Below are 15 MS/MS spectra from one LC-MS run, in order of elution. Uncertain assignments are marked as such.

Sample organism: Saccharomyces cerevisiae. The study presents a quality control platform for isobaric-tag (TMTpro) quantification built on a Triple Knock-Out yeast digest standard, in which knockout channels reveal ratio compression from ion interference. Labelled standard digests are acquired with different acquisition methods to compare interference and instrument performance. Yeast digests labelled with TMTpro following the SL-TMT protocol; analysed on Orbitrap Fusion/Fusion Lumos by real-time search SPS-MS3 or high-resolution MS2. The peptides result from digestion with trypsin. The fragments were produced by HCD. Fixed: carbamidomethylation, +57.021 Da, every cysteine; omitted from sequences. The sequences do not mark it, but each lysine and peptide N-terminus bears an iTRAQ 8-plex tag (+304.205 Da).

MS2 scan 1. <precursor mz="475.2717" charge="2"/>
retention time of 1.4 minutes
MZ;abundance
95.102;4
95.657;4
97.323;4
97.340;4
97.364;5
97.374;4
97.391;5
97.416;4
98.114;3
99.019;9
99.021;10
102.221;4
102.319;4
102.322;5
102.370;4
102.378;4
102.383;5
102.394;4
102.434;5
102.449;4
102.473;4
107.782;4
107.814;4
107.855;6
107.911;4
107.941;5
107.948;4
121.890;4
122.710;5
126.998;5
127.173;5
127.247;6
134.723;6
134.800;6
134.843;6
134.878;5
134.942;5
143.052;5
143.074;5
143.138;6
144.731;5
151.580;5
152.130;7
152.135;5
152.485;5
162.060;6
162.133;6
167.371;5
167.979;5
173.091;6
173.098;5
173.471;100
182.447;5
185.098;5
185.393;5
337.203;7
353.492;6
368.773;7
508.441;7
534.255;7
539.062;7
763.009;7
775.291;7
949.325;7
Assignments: none
Peptide call: no peptide assigned

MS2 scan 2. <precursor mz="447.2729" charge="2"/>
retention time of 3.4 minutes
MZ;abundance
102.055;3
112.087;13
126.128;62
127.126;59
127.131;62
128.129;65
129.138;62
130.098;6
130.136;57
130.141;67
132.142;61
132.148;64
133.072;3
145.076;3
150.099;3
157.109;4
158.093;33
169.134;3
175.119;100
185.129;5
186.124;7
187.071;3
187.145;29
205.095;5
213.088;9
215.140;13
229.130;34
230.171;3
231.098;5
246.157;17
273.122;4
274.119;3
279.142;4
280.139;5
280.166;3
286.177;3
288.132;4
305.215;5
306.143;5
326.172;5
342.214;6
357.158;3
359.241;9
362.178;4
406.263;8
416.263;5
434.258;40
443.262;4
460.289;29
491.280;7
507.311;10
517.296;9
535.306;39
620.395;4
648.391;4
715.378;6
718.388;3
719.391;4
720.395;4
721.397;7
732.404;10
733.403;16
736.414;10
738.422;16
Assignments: none
Peptide call: none found

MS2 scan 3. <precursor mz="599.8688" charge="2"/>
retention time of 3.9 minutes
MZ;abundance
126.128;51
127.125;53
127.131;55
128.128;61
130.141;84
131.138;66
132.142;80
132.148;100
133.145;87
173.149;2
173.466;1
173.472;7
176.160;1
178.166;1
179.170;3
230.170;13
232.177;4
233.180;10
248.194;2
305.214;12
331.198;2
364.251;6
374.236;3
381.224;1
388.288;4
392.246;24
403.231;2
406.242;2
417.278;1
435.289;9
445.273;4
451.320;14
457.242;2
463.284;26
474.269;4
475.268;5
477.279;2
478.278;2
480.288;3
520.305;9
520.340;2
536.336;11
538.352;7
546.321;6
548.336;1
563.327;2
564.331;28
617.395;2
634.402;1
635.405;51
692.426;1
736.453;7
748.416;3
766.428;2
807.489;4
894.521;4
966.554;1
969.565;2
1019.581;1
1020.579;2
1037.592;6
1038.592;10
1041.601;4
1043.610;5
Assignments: none
Peptide call: unknown

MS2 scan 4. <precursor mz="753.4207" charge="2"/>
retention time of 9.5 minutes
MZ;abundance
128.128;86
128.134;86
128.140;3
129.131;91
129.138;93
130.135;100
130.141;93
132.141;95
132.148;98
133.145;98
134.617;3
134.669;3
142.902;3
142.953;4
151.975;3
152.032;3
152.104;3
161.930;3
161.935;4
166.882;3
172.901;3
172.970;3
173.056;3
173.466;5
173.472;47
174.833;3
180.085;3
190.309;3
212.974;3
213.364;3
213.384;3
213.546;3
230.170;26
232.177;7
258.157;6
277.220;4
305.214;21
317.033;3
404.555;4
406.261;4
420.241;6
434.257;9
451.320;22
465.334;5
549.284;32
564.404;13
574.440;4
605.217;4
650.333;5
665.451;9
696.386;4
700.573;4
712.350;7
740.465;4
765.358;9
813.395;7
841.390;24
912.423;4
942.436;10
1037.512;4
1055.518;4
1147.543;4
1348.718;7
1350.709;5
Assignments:
y(1) +K: 451.320
y(2) +L: 564.404
y(3) +T: 665.451
b(1) +E: 434.257
b(2) +D: 549.284
b(3) +Y: 712.350
b(4) +E: 841.390
b(5) +T: 942.436
b(6) +L: 1055.518
b(6)-H2O: 1037.512
a(1): 406.261
a(4): 813.395
cleaved tag: 305.214
Peptide call: EDYETLK
ID confidence: highly likely, 90%
Mods: only the fixed ones
Explained intensity: 14%
Order not fixed by the main ion series: none

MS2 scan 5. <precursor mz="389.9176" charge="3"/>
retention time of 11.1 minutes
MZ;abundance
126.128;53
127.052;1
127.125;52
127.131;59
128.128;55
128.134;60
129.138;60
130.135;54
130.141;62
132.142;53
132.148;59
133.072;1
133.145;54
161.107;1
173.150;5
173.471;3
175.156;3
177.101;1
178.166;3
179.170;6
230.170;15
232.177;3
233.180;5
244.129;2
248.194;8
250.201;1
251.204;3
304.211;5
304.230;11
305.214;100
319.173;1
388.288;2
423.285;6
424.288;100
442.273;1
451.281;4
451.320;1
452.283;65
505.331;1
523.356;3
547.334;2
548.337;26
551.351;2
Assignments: none
Peptide call: unknown

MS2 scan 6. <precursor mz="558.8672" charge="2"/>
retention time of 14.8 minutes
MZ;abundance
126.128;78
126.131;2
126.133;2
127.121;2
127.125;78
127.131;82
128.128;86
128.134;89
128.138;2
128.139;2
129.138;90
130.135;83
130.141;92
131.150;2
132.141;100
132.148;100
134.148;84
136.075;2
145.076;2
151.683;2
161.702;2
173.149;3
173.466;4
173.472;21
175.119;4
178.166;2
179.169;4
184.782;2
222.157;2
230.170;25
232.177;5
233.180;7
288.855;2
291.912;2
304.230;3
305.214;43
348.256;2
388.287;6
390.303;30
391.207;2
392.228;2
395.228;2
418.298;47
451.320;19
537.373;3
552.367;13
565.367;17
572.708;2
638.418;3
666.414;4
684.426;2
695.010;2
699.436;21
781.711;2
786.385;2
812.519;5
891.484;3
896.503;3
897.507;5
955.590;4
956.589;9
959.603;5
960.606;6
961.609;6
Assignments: none
Peptide call: none found

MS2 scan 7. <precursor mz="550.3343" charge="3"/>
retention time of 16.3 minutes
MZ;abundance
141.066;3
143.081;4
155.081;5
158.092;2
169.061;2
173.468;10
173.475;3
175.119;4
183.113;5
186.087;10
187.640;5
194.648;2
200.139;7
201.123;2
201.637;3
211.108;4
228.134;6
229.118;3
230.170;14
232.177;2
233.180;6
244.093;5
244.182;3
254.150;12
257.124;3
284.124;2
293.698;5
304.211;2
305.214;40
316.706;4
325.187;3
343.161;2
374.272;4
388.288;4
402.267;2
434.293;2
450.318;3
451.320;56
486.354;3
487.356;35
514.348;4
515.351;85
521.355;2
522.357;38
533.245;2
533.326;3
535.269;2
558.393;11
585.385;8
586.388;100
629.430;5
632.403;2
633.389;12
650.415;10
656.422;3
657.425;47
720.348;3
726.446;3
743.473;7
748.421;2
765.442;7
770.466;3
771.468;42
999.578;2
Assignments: none
Peptide call: no confident match

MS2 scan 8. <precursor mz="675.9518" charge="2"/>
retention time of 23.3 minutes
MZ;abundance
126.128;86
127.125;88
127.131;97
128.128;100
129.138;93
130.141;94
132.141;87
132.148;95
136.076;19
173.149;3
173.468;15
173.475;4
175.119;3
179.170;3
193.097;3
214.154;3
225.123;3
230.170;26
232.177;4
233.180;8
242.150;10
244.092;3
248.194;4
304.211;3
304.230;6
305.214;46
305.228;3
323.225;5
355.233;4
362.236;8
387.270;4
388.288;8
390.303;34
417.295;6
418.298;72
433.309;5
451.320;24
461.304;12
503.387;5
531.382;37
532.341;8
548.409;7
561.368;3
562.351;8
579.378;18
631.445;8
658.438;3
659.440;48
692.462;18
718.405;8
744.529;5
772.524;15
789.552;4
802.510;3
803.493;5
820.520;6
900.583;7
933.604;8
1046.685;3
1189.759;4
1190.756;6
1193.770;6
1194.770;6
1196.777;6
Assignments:
y(1) +K: 451.320
y(3) +GA: 579.378
y(4) +L: 692.462
y(5) +Q: 820.520
y(6) +L: 933.604
b(1) +L: 418.298
b(2) +L: 531.382
b(3) +Q: 659.440
b(4) +L: 772.524
b(6) +GA: 900.583
y(1)-H2O: 433.309
y(3)-H2O: 561.368
y(3)-NH3: 562.351
y(5)-NH3: 803.493
a(1): 390.303
a(2): 503.387
a(3): 631.445
a(4): 744.529
internal LGA: 242.150
internal LQL: 355.233
cleaved tag: 305.214
Peptide call: LLQLGAK
ID confidence: more likely than not, 70%

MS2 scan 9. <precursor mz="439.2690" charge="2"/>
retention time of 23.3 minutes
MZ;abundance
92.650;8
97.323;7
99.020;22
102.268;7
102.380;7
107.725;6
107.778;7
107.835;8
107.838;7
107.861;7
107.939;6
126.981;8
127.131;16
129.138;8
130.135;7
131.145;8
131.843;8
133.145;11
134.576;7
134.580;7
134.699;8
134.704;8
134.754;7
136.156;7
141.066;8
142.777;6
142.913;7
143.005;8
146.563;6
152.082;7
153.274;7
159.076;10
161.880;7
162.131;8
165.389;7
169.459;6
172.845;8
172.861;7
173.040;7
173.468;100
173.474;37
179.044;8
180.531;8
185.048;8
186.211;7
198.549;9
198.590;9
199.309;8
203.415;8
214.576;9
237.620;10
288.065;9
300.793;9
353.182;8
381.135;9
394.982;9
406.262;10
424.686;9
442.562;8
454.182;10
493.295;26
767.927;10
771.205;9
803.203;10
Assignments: none
Peptide call: none found

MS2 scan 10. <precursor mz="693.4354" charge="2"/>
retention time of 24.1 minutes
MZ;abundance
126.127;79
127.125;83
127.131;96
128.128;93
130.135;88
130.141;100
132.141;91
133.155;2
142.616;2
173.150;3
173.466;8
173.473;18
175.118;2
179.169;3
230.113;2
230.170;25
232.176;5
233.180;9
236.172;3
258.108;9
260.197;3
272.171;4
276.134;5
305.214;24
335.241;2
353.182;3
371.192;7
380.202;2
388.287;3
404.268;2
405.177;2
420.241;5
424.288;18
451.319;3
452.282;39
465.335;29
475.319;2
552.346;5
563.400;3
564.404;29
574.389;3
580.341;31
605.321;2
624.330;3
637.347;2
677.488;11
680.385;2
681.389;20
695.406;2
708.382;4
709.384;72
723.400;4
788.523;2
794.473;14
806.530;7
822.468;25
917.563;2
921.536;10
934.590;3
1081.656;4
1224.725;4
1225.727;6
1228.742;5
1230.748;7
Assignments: none
Peptide call: no reliable match

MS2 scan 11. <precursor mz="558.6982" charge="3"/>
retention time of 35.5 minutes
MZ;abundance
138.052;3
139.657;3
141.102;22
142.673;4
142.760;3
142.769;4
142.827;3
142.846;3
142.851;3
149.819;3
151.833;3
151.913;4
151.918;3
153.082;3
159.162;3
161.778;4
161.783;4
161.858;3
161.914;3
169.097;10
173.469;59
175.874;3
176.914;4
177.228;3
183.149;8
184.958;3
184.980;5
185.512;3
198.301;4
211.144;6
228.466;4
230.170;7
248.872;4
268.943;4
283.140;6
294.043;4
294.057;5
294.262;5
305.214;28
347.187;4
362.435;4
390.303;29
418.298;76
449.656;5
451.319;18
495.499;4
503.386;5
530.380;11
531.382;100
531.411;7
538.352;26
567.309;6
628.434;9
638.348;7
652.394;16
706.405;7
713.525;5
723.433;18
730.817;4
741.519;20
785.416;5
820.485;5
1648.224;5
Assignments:
y(1) +K: 451.319
y(2) +S: 538.352
y(3) +N: 652.394
y(4) +A: 723.433
y(5) +P: 820.485
b(1) +I: 418.298
b(2) +I: 531.382
b(3) +P: 628.434
b(4) +I: 741.519
y(4)-NH3: 706.405
a(1): 390.303
a(2): 503.386
a(4): 713.525
internal PA-CO: 141.102
internal PA: 169.097
internal IP-CO: 183.149
internal IP: 211.144
internal PAN: 283.140
cleaved tag: 305.214
Peptide call: IIPILPANSK
ID confidence: almost certain, 99%
Mods: only the fixed ones
Explained intensity: 63%
Order not fixed by the main ion series: none

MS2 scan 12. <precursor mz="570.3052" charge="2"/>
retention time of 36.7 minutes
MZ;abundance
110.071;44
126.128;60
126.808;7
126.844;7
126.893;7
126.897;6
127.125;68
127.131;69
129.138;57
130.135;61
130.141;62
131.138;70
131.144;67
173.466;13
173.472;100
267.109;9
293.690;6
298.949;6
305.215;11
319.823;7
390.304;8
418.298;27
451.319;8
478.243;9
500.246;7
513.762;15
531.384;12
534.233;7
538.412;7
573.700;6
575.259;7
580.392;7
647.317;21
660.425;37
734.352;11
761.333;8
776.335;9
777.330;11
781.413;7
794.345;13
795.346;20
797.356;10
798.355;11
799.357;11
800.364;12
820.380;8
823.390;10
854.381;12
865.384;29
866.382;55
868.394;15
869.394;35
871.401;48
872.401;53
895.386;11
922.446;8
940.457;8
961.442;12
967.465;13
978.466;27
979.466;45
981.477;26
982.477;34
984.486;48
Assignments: none
Peptide call: not identified

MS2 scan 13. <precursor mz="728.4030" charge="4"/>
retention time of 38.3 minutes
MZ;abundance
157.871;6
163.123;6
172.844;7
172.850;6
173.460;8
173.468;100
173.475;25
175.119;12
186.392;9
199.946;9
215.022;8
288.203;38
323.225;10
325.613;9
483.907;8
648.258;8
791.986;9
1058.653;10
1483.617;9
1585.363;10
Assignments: none
Peptide call: unidentified

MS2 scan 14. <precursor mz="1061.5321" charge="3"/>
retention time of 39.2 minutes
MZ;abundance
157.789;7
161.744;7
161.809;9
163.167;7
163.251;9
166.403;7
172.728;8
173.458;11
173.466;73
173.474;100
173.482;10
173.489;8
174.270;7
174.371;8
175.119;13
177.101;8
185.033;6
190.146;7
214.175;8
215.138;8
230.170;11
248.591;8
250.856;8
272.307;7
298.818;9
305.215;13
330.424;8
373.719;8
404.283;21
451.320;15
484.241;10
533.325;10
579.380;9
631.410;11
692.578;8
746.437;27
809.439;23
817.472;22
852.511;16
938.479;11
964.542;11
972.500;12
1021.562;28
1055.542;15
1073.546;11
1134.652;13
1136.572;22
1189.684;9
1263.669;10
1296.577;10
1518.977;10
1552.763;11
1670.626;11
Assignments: none
Peptide call: unassigned

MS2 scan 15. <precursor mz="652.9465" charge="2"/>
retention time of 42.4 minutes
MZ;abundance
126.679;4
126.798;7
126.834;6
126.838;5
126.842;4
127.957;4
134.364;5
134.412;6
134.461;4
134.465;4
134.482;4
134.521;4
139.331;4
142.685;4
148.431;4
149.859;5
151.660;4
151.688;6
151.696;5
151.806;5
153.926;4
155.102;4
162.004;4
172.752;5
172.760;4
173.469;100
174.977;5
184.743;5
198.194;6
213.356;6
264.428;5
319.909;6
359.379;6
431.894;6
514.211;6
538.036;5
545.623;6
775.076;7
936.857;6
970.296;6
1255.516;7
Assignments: none
Peptide call: no peptide assigned